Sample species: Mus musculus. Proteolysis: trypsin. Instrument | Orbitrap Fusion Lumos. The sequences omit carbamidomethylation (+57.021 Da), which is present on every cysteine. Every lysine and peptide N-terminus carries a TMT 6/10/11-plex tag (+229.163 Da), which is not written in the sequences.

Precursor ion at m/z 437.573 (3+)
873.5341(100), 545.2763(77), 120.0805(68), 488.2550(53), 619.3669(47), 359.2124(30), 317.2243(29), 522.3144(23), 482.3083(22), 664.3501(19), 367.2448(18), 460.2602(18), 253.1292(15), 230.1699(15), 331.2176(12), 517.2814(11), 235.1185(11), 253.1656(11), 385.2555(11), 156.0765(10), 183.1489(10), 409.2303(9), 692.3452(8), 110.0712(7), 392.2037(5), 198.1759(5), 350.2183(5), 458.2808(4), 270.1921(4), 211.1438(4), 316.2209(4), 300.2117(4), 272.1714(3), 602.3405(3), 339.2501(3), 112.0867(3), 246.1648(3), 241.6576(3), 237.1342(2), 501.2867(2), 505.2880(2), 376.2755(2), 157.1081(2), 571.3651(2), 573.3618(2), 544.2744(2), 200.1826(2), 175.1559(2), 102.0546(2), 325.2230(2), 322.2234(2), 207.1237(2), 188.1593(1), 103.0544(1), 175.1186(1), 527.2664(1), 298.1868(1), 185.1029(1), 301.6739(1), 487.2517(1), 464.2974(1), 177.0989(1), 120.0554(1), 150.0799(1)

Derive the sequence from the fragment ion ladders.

Since the precursor at m/z 437.573 has charge 3+, its neutral mass is 1309.697 Da.

In the y series, reading runs from the C-terminus and begins at water plus a proton (19.018):
y1 156.0765: +137.0587 = H
y2 253.1292: +97.0527 = P
y3 409.2303: +156.1011 = R
y4 522.3144: +113.0841 = L/I
y5 619.3669: +97.0525 = P
Gap from the last y ion to MH+: 691.34 = residues left unassigned

The b ions, taken from the N-terminus, build up from a proton (1.007):
b1 359.2124: +358.2051 = E with the terminal +229.16
b2 488.2550: +129.0426 = E
b3 545.2763: +57.0213 = G
b4 692.3452: +147.0689 = F

Peptide match EEGFPIRPH; calc. mass 1309.698 Da. Note that the steps do not separate L from I.

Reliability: 0.99
Ions assigned: 545.2763 = b(3); 120.0805 = imm(F); 488.2550 = b(2); 619.3669 = y(5); 359.2124 = b(1); 522.3144 = y(4); 664.3501 = a(4); 367.2448 = int(PIR); 460.2602 = a(2); 253.1292 = y(2); 230.1699 = tag ion; 331.2176 = a(1); 517.2814 = a(3); 235.1185 = y(2)-H2O; 156.0765 = y(1); 183.1489 = int(PI-CO); 409.2303 = y(3); 692.3452 = b(4); 110.0712 = imm(H); 392.2037 = y(3)-NH3; 270.1921 = int(IR); 211.1438 = int(PI); 602.3405 = y(5)-NH3; 112.0867 = imm(R-NH3); 505.2880 = y(4)-NH3; 102.0546 = imm(E); 527.2664 = b(3)-H2O; 301.6739 = y(5)-NH3^2; 464.2974 = int(PIRP)